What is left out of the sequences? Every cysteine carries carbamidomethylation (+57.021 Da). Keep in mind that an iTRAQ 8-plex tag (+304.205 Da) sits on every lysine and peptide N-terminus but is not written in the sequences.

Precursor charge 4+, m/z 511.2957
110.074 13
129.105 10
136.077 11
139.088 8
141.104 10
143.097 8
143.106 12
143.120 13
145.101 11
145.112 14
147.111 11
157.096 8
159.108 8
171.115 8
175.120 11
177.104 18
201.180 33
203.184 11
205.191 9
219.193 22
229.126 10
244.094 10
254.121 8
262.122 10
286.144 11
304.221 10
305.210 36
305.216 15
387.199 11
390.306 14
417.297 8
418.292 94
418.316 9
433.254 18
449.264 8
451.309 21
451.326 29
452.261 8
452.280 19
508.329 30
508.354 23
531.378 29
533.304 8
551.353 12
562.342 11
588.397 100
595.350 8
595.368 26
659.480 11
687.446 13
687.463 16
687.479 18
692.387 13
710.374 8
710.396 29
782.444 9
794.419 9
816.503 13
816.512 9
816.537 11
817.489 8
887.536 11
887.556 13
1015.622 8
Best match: LIGVEAAGFGLDSGK (confident)
Modifications: only the fixed ones
Error: -6.5 ppm
Explained intensity: 40%
Bond coverage: 10 of 14
Peak annotations: 451.326: y1, 595.368: y3, 710.396: y4, 418.292: b1, 531.378: b2, 588.397: b3, 687.463: b4, 816.512: b5, 887.556: b6, 1015.622: b8, 692.387: y4-H2O, 390.306: a1, 305.210: intact tag

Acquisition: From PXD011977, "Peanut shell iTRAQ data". The specimen is from Arachis hypogaea. Experimental condition: run type: fraction series; material: shell; extract: high-pH reversed-phase peptide fraction; itraq channels: mixed treatment conditions. The sample was digested using trypsin. The measurements were made on TripleTOF 5600.